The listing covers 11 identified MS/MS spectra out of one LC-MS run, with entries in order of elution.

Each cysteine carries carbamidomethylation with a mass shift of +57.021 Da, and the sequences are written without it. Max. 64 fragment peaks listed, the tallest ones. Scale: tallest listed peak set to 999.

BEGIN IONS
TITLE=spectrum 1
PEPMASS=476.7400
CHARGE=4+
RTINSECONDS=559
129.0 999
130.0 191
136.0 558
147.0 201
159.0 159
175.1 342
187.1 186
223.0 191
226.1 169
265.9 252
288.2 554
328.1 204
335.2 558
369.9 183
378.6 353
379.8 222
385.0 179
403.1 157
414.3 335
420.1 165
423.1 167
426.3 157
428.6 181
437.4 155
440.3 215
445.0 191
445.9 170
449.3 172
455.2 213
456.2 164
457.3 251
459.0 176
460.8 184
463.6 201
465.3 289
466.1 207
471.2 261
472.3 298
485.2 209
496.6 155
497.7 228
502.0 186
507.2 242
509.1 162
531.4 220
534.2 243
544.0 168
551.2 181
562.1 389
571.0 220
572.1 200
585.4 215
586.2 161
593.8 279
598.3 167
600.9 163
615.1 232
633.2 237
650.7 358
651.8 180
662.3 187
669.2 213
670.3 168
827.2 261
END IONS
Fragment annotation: y1 +R at 175.1; y4 +GKP at 457.3; y6 +PD at 669.2; y6^2 at 335.2; y7^2 +S at 378.6; y8 +A at 827.2; y8^2 at 414.3; y9^2 +V at 463.6; y10^2 +S at 507.2; b6 at 562.1; b7 +A at 633.2; parent-H2O^4 at 472.3
Assignment: KGSTSTAEESVASPDGKPR (high)
Monoisotopic mass: 1902.9283 Da
Precursor mass error: +1.4 ppm
Share of listed intensity explained: 24%
Cleavages seen: 9 of 18

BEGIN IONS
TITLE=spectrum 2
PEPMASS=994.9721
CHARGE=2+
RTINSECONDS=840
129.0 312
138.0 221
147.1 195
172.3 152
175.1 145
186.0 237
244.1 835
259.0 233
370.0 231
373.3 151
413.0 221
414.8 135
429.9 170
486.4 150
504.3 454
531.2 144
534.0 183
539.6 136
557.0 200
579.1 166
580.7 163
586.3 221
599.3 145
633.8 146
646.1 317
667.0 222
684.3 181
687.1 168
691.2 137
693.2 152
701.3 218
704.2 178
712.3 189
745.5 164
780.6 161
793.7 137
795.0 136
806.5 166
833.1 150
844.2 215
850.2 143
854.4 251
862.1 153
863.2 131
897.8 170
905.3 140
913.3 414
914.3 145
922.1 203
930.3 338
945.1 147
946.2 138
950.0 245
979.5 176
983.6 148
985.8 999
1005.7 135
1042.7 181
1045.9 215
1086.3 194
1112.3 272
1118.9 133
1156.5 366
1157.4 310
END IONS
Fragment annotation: y1 +K at 147.1; y5 at 531.2; y6 +D at 646.1; y8 +VV at 844.2; y11 +PSK at 1156.5; b7 at 704.2; b8 +E at 833.1; b9 +P at 930.3; y1-H2O at 129.0; y2 or a3 at 244.1; parent-H2O^2 at 985.8; y11 M+1 at 1157.4
Assignment: EAASSEEEPSKVVDSAEPK (high)
Monoisotopic mass: 1987.9222 Da
Precursor mass error: +3.7 ppm
Share of listed intensity explained: 31%
Cleavages seen: 7 of 18

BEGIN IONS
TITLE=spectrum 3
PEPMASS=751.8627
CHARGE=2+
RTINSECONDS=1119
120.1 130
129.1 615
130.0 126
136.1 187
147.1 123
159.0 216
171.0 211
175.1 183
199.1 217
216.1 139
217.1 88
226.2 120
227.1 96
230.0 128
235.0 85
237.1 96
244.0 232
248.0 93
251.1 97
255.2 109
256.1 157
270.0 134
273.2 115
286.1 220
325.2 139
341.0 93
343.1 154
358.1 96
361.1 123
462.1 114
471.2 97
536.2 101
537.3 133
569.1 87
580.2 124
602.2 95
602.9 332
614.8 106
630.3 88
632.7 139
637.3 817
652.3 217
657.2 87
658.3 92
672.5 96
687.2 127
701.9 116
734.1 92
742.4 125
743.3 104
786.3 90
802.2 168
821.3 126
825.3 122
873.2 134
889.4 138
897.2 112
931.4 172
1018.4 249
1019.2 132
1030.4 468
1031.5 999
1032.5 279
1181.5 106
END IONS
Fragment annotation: y1 +K at 147.1; y2 +P at 244.0; y3 +N at 358.1; y6 +SLE at 687.2; y7 +V at 786.3; y12^2 at 637.3; b2 +SA at 159.0; b3 +A at 230.0; b7 at 630.3; y1-H2O at 129.1; y3-NH3 at 341.0; a6 at 471.2
Assignment: SAAPGDMSVSLENPK (high)
Monoisotopic mass: 1501.7083 Da
Precursor mass error: +1.7 ppm
Share of listed intensity explained: 25%
Cleavages seen: 8 of 14

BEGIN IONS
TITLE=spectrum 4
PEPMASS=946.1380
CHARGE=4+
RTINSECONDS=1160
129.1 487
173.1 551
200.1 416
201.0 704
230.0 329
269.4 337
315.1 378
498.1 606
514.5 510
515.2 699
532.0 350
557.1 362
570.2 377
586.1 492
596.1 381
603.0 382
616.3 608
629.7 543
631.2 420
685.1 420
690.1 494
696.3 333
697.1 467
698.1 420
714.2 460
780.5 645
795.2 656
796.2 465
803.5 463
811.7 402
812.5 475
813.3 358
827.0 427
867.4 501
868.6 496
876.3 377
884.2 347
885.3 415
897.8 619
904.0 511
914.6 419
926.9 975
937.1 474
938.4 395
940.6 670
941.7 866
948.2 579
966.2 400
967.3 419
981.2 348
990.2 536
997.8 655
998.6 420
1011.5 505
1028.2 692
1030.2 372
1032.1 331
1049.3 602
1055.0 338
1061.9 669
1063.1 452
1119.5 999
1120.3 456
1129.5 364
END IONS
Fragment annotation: y18^2 at 1061.9; y19^2 +D at 1119.5; b2 +AE at 201.0; b5 +AEN at 515.2; b7 +AQ at 714.2; b9 +VA at 884.2; y1-H2O at 129.1; a2 at 173.1
Assignment: AEAENAQVAGDDDEEDGADQEGM[+15.9949]QFDPEKEFNHK (fairly high)
Monoisotopic mass: 3780.5242 Da
Precursor mass error: -0.3 ppm
Share of listed intensity explained: 16%
Cleavages seen: 6 of 33

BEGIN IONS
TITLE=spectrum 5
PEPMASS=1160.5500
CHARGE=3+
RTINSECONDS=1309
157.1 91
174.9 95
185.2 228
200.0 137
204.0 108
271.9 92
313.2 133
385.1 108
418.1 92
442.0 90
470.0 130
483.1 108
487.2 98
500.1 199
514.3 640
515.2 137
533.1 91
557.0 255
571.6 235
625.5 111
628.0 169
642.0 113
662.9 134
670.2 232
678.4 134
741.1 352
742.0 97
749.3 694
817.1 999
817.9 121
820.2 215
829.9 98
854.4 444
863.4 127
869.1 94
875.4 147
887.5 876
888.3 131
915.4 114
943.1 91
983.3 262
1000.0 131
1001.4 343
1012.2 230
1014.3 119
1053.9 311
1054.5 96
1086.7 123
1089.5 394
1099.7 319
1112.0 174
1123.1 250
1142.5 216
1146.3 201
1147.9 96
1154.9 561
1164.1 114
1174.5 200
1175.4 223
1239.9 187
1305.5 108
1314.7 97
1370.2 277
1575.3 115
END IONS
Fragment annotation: y1 +R at 174.9; y3 +PL at 385.1; y9^2 at 514.3; y10 +D at 1142.5; y14^2 at 817.1; y19^2 at 1053.9; y20^2 +A at 1089.5; y21^2 +L at 1146.3; y22^2 +G at 1174.5; y23^2 +M at 1239.9; y25^2 +IF at 1370.2; y28^3 +SHA at 1012.2; y32^3 at 1123.1; b2 +IA at 185.2; b6 at 533.1; b7 +H at 670.2; b8 +A at 741.1; b9 +I at 854.4; b10 +F at 1001.4; b22^2 at 1112.0; b19-H2O^2 at 915.4; a5 at 418.1; a2 or y1-H2O at 157.1; b10-H2O or y27^3 at 983.3; parent-H2O^3 at 1154.9; b8 M+1 at 742.0
Assignment: IASSSSHAIFMGLAGSTNDTNCDDASVQTRPLR (high)
Monoisotopic mass: 3478.6205 Da
Precursor mass error: +2.2 ppm
Share of listed intensity explained: 52%
Cleavages seen: 18 of 32

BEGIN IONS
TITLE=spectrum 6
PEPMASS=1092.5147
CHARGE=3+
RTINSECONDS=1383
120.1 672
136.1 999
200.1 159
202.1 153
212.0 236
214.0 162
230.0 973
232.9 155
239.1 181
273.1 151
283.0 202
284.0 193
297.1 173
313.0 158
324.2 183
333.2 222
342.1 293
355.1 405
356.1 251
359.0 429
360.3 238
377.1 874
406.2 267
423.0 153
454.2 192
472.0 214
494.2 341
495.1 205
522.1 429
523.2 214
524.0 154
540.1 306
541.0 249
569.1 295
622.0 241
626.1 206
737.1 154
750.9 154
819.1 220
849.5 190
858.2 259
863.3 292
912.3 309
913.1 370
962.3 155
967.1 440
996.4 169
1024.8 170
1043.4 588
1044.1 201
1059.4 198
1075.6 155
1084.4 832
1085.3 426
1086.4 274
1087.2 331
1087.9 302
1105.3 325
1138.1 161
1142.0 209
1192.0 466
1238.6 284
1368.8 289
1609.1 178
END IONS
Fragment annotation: y4 at 406.2; y8 at 863.3; y10 +NQ at 1105.3; y11^2 +H at 622.0; y19^2 at 1084.4; y20^2 +D at 1142.0; y21^2 +V at 1192.0; y25^2 at 1368.8; y25^3 at 913.1; y26^3 +Y at 967.1; b2 +QT at 230.0; b3 +F at 377.1; b4 +Y at 540.1; y2-H2O at 214.0; y19-H2O^2 at 1075.6; b2-H2O at 212.0; b4-H2O at 522.1; a2 at 202.1; immonium F at 120.1; immonium Y at 136.1
Assignment: QTFYPASVVDGEQLQLQEHNQNQSQSSGR (fairly high)
Monoisotopic mass: 3274.5239 Da
Precursor mass error: -0.5 ppm
Share of listed intensity explained: 46%
Cleavages seen: 10 of 28

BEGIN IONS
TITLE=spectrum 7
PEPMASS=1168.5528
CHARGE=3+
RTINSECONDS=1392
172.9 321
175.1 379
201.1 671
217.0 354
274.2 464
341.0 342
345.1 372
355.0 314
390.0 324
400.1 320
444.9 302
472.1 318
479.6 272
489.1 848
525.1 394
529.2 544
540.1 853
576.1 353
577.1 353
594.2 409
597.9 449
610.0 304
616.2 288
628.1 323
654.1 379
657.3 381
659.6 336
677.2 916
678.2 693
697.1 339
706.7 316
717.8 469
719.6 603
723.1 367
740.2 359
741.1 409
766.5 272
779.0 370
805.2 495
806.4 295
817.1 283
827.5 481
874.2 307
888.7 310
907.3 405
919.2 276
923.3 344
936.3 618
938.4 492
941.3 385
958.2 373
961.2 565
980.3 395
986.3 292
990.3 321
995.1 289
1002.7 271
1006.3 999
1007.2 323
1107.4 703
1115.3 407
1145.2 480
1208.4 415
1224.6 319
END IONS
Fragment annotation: y1 +R at 175.1; y2 +V at 274.2; y3 +A at 345.1; y5 +GS at 489.1; y6 +S at 576.1; y7 +T at 677.2; y8 +Q at 805.2; y9 +N at 919.2; y10 +S at 1006.3; y11 +T at 1107.4; y12 +T at 1208.4; y19^2 at 907.3; b5 at 529.2; b6 +S at 616.2; b10^2 at 479.6; a2 or y3^2 at 172.9; y8 M+1 at 806.4; y10 M+1 at 1007.2
Assignment: SILSQSAALSPGGSSGFGSSASGNSTTTSNQTSGSAVR (high)
Monoisotopic mass: 3502.6408 Da
Precursor mass error: -1.2 ppm
Share of listed intensity explained: 32%
Cleavages seen: 15 of 37

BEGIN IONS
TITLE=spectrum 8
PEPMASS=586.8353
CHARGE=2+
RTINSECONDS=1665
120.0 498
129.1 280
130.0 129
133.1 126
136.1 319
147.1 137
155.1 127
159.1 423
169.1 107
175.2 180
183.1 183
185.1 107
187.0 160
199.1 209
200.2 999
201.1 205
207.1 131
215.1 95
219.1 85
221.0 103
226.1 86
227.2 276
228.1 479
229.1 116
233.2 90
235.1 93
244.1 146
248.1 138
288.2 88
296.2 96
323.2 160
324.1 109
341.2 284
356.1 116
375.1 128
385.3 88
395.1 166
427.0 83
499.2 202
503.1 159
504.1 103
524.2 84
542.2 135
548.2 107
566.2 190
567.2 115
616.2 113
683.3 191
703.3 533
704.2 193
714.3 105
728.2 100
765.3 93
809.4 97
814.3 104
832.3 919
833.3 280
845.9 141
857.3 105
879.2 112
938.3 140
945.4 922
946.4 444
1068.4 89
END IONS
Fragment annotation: y2 +LR at 288.2; y3 +S at 375.1; y4 +Q at 503.1; y5 +L at 616.2; y6 +S at 703.3; y7 +E at 832.3; y8 +L at 945.4; b2 +NL at 228.1; b3 +L at 341.2; y7-H2O at 814.3; b3-H2O at 323.2; a2 at 200.2; y6 M+1 at 704.2; y7 M+1 at 833.3; y8 M+1 at 946.4
Assignment: NLLESLQSLR (high)
Monoisotopic mass: 1171.6561 Da
Precursor mass error: -0.0 ppm
Share of listed intensity explained: 44%
Cleavages seen: 7 of 9

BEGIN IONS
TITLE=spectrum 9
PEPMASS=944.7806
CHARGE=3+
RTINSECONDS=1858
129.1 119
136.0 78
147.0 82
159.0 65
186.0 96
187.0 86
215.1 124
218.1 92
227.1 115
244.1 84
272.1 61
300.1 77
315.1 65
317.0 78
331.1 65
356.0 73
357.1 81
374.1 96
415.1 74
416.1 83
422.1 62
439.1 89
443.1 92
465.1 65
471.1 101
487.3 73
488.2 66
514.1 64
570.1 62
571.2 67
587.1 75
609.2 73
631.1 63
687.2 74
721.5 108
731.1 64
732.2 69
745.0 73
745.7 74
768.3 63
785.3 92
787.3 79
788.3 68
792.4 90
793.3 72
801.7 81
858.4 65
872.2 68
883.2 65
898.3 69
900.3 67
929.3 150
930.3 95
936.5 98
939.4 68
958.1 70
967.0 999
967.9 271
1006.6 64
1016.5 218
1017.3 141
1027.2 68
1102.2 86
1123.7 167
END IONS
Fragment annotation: y1 +K at 147.0; y2 +A at 218.1; y3 +I at 331.1; y6 +YNL at 721.5; y7 +A at 792.4; y8 +H at 929.3; y12^2 at 745.7; y16^2 at 967.0; y17^2 +V at 1016.5; y19^2 +TL at 1123.7; b3 +GMQ at 317.0; b4 +G at 374.1; b6 +NV at 587.1; b9 +TLV at 900.3; y1-H2O at 129.1; b3-NH3 at 300.1; b4-H2O at 356.0; b4-NH3 at 357.1; b5-NH3 at 471.1; b15-H2O^2 or b15-NH3^2 at 785.3; immonium Y at 136.0; immonium W at 159.0; y8 M+1 at 930.3
Assignment: GMQGNVTLVPEESEDMWHAYNLIAK (high)
Monoisotopic mass: 2831.3259 Da
Precursor mass error: -2.1 ppm
Share of listed intensity explained: 48%
Cleavages seen: 12 of 24

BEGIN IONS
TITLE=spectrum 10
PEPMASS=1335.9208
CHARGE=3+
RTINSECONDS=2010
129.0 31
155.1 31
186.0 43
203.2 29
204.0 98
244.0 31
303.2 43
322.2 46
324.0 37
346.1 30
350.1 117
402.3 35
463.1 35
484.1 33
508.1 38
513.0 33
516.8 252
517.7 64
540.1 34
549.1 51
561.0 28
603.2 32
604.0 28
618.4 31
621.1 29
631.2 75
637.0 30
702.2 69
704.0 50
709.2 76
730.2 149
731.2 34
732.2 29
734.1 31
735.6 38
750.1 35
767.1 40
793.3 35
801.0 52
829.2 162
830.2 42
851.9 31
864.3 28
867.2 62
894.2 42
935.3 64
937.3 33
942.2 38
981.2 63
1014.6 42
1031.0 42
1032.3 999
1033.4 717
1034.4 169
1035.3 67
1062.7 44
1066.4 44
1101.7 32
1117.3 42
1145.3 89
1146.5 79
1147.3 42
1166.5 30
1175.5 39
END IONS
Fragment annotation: y2 +GK at 204.0; y3 +V at 303.2; y4 +V at 402.3; y5 +F at 549.1; y6 +C at 709.2; y8 +PE at 935.3; y9 +P at 1032.3; y9^2 at 516.8; y10 +L at 1145.3; y13^2 +YWY at 829.2; b3 +VMD at 346.1; b6 +DEN at 704.0; b7 +Y at 867.2; b8 +N at 981.2; y2-H2O at 186.0; y9 M+1 at 1033.4; y10 M+1 at 1146.5
Assignment: VMDDENYNPDHGMDLTSQGAGTYWYLPPECFVVGK (fairly high)
Monoisotopic mass: 4004.7332 Da
Precursor mass error: +1.8 ppm
Share of listed intensity explained: 58%
Cleavages seen: 13 of 34

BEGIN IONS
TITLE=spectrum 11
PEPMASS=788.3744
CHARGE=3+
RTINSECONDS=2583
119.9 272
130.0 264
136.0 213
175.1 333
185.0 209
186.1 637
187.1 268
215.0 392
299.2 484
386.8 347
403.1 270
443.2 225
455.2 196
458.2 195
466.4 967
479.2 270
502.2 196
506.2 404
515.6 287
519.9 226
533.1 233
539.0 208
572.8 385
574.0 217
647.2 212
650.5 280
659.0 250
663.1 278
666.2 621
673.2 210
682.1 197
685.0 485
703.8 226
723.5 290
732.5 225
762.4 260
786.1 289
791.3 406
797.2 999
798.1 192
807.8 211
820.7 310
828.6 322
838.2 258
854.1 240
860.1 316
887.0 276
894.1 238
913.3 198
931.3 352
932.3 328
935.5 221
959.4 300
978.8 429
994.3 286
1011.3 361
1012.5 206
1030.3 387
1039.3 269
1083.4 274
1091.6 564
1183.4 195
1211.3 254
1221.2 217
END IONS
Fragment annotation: y1 +R at 175.1; y4 +MIS at 506.2; y5 +C at 666.2; y6 +M at 797.2; y8 +TI at 1011.3; y11^2 +IEA at 663.1; b2 +AN at 186.1; b3 +I at 299.2; b9 at 1039.3; immonium F at 119.9; immonium Y at 136.0; y6 M+1 at 798.1; y8 M+1 at 1012.5
Assignment: ANIYFTDDVIEATIMCMISR (fairly high)
Monoisotopic mass: 2362.1007 Da
Precursor mass error: +0.3 ppm
Share of listed intensity explained: 26%
Cleavages seen: 8 of 19

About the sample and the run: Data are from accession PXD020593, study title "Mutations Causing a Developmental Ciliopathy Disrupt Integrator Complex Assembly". Organisms in this study: Drosophila melanogaster and Homo sapiens. Protein cleavage by trypsin. Recorded on Orbitrap Fusion. Fragments were measured at unit resolution, so match them within 0.5 m/z.